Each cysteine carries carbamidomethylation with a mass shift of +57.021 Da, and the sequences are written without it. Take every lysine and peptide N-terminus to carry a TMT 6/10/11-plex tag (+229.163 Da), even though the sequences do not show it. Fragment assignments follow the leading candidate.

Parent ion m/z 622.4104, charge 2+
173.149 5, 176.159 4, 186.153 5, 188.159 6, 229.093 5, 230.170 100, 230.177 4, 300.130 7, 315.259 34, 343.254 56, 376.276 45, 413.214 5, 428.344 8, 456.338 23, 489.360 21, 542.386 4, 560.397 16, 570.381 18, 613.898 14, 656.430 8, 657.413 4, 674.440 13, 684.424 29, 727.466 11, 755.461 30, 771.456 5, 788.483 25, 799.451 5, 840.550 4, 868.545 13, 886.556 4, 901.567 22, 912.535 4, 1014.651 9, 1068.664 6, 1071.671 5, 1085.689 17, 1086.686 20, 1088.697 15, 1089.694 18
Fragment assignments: [(229.09, "int. NN"), (230.17, "cleaved tag"), (300.13, "int. NNA"), (315.26, "a1"), (343.25, "b1"), (376.28, "y1"), (413.21, "int. INNA"), (428.34, "a2"), (456.34, "b2"), (489.36, "y2"), (542.39, "a3"), (560.40, "y3"), (570.38, "b3"), (613.90, "parent-NH3 2+"), (656.43, "y4-H2O"), (657.41, "y4-NH3"), (674.44, "y4"), (684.42, "b4"), (727.47, "a5"), (755.46, "b5"), (771.46, "y5-NH3"), (788.48, "y5"), (840.55, "a6"), (868.55, "b6"), (901.57, "y6")]
Match: LINNAIK
Certainty: 65%
Alternative assignments: LLNNAIK (35%)

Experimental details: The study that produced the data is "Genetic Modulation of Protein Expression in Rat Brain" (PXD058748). The sample material stems from Rattus norvegicus. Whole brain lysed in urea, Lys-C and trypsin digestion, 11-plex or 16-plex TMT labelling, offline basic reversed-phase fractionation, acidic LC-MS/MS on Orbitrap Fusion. Sample details: material: whole brain. For digestion, trypsin was used. Fragmentation was carried out by HCD, with Orbitrap Fusion as the instrument.